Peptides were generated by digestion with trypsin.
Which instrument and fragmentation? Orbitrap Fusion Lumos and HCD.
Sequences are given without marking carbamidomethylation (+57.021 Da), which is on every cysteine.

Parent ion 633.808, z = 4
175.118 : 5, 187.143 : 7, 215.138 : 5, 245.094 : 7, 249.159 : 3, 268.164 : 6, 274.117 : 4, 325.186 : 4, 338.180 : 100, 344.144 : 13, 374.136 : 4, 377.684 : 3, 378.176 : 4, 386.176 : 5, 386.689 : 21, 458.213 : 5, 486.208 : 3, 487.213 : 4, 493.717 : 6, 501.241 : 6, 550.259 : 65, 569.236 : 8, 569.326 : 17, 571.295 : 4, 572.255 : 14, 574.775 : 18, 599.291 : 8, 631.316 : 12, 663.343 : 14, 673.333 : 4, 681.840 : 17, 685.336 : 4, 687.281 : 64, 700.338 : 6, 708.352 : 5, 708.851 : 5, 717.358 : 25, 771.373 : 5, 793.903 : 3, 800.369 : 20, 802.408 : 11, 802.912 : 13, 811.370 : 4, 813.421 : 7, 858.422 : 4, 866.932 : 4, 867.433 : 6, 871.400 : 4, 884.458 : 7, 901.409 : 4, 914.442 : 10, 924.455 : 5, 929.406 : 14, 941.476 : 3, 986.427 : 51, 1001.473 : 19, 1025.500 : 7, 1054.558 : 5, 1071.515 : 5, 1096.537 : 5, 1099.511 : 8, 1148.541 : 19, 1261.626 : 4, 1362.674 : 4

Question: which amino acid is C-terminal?
Arginine (R).

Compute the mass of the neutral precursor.
Applying (m/z − 1.00728) × 4 yields 2531.203 Da.

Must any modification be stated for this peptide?
None to report.

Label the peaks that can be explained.
175.118: y1
338.180: y2
550.259: y4
663.343: y5
914.442: y7
1001.473: y8
501.241: y8^2
1148.541: y9
574.775: y9^2
1261.626: y10
631.316: y10^2
1362.674: y11
681.840: y11^2
717.358: y12^2
802.408: y14^2
866.932: y15^2
458.213: b3
572.255: b4
687.281: b5
344.144: b5^2
800.369: b6
929.406: b7
986.427: b8
493.717: b8^2
1099.511: b9
673.333: y11-NH3^2
708.352: y12-H2O^2
708.851: y12-NH3^2
793.903: y14-NH3^2
858.422: y15-NH3^2
274.117: a2
901.409: a7
1071.515: a9
187.143: internal TL-CO
215.138: internal TL
386.176: internal RND
486.208: internal FSNH
802.912: y14^2+i
867.433: y15^2+i

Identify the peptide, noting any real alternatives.
DWRNDIEGLATLFSNHIPDYR (confident)

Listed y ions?
y1, y2, y4, y5, y7, y8, y9, y10, y11, y12, y14 and y15.

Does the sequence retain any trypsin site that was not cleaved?
It contains 1, located after R3.